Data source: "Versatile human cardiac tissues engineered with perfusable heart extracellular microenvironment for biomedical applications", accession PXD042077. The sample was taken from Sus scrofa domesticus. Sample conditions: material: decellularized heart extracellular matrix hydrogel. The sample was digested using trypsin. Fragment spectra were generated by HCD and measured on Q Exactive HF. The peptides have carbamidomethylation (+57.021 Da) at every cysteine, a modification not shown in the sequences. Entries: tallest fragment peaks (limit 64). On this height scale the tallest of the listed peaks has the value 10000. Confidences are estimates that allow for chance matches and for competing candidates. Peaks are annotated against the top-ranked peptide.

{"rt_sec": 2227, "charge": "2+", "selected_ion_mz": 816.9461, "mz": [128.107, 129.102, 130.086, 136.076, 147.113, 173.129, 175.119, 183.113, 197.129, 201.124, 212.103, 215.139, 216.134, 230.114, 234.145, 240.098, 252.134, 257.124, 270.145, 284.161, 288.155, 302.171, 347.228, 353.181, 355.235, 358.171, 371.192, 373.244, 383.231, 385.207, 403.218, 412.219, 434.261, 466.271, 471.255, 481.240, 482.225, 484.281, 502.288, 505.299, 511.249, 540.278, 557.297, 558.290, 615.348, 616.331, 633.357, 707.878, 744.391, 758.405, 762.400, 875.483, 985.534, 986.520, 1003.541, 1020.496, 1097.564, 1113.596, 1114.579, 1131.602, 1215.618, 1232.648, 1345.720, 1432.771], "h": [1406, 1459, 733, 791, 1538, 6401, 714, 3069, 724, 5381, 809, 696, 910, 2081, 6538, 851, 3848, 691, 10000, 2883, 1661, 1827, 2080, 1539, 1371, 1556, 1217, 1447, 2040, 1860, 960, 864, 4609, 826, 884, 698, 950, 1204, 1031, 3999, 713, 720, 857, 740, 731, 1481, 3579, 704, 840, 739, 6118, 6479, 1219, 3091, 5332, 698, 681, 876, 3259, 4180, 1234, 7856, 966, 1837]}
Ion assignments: {"y(1) +K": 147.113, "y(2) +S": 234.145, "y(3) +I": 347.228, "y(4) +S": 434.261, "y(5) +A": 505.299, "y(6) +Q": 633.357, "y(7) +E": 762.400, "y(8) +L": 875.483, "y(9) +Q": 1003.541, "y(10) +Q": 1131.602, "y(11) +T": 1232.648, "y(12) +L": 1345.720, "y(13) +S": 1432.771, "b(2) +VT": 201.124, "b(3) +S": 288.155, "b(5) +LT": 502.288, "b(7) +QQ": 758.405, "y(1)-H2O": 129.102, "y(1)-NH3": 130.086, "y(2)-H2O": 216.134, "y(6)-H2O": 615.348, "y(6)-NH3": 616.331, "y(7)-H2O": 744.391, "y(9)-H2O": 985.534, "y(9)-NH3": 986.520, "y(10)-H2O": 1113.596, "y(10)-NH3": 1114.579, "y(10)-H2O^2": 557.297, "y(11)-NH3": 1215.618, "y(13)-H2O^2": 707.878, "b(2)-H2O": 183.113, "b(3)-H2O": 270.145, "b(4)-H2O": 383.231, "b(5)-H2O": 484.281, "a(2)": 173.129, "internal-LT-H2O": 197.129, "internal-TQ-H2O": 212.103, "internal-LT": 215.139, "internal-TQ": 230.114, "internal-QQ": 257.124, "internal-TSL-H2O": 284.161, "internal-TSL": 302.171, "internal-QLE-H2O": 353.181, "internal-TQQ": 358.171, "internal-QLE": 371.192, "internal-TSLT": 403.218, "internal-LTQQ": 471.255}
Putative peptide: VTSLTQQLEQASISK (very strong)
Mods: none
Chemical formula: C69H121N19O26
Calculated monoisotopic mass: 1631.8730 Da
Error: +2.8 ppm
Neutral mass: 1631.878 Da
Order taken from the database: V1-T2